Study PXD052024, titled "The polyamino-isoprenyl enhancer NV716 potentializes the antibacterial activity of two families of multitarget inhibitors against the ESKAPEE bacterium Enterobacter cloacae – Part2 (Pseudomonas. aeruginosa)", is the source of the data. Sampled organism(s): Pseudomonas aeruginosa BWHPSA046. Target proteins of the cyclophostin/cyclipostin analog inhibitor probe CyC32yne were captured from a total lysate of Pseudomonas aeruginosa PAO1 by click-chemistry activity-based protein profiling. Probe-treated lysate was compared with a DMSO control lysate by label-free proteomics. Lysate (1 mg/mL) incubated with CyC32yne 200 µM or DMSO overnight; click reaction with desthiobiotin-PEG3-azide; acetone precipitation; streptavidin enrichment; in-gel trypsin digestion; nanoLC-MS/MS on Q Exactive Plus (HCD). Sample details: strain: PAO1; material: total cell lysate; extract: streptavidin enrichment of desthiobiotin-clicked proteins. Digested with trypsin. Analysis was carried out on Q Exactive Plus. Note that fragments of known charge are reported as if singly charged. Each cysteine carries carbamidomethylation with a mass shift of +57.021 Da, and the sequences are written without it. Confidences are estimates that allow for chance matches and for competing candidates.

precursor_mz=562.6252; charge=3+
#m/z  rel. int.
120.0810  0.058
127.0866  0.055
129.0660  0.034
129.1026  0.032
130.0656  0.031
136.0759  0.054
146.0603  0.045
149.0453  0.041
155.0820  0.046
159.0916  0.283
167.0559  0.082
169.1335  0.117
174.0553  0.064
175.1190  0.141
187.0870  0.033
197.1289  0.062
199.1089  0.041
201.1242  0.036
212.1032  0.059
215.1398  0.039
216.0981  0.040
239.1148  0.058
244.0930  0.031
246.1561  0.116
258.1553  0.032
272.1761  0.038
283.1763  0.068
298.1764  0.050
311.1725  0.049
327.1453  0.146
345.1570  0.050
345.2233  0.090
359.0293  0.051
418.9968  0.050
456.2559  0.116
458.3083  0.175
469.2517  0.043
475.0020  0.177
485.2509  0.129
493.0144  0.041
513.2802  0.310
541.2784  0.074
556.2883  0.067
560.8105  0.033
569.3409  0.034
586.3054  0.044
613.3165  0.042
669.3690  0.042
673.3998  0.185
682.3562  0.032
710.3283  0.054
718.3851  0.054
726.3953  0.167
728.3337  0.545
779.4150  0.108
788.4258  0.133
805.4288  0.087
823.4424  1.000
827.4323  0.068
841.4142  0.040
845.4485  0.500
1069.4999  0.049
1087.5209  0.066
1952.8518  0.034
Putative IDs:
* HTFVAGDIGDSQLVAR 0.99
Mods: none
Monoisotopic mass: 1684.8533 Da
Share of listed intensity explained: 36%
Precursor neutral mass: 1684.854 Da
Fragment matches:
728.33	b7
845.45	y8
673.40	y6
458.31	y4
175.12	y1
788.43	y7
485.25	b4
246.16	y2
345.22	y3
827.43	y8-H2O
556.29	b5
120.08	imm(F)
239.11	b2
710.33	b7-H2O
841.41	b8
569.34	y5-NH3
244.09	internal AGD